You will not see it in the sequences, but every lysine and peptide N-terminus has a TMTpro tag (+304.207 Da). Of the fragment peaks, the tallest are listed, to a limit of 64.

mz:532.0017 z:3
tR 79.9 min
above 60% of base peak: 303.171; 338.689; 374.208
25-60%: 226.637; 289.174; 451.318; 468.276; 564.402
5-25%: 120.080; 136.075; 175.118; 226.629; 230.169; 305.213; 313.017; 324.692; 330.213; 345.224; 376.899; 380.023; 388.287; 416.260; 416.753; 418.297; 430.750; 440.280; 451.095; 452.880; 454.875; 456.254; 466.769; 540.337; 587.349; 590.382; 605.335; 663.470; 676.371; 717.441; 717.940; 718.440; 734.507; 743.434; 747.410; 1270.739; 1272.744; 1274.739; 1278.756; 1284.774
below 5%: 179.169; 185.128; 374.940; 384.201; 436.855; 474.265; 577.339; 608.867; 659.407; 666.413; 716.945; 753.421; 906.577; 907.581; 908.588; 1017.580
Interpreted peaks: y1+ at 451.318 | y2+ at 564.402 | y3+ at 663.470 | y4+ at 734.507 | b1+ at 468.276 | b2+ at 605.335 | b2++ at 303.171 | b3+ at 676.371 | b3++ at 338.689 | b4+ at 747.410 | b4++ at 374.208 | b5++ at 430.750 | a1+ at 440.280 | a2+ at 577.339 | int. AL at 185.128 | immonium Y at 136.075 | intact tag at 305.213
What it could be: {"YHAALAVIK": "very strong, 99%"}
Molecular formula: C63[13C]14H126N14[15N]4O17
Calculated mass: 1592.9899 Da
Mass error: -4.2 ppm
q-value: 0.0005
Protein: Peroxisomal membrane protein 4 (Pxmp4, Q9JJW0)
Location: 23-31
Taxon: Mus musculus
Precursor neutral mass: 1592.983 Da

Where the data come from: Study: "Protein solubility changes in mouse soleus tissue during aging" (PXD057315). In terms of species, the sample is from Mus musculus. The study examines how protein solubility changes in mouse soleus muscle during aging, profiling soluble and insoluble (insolubilome) protein fractions. Samples were multiplexed with 18-plex TMT, so each run holds a mix of conditions; the runs are basic pH reverse phase fractions of one TMT mix. Tissue fractions run on short gels, in-gel trypsin digestion, 18-plex TMT labelling, basic pH reverse phase fractionation, nano C18 LC-MS/MS (90 min gradient) on Orbitrap Exploris 480, data-dependent HCD. Conditions of this sample: run type: fraction series; material: soleus muscle; fraction: 30. Cleaved with trypsin. Tandem mass spectra were obtained on Orbitrap Exploris 480 by means of HCD fragmentation.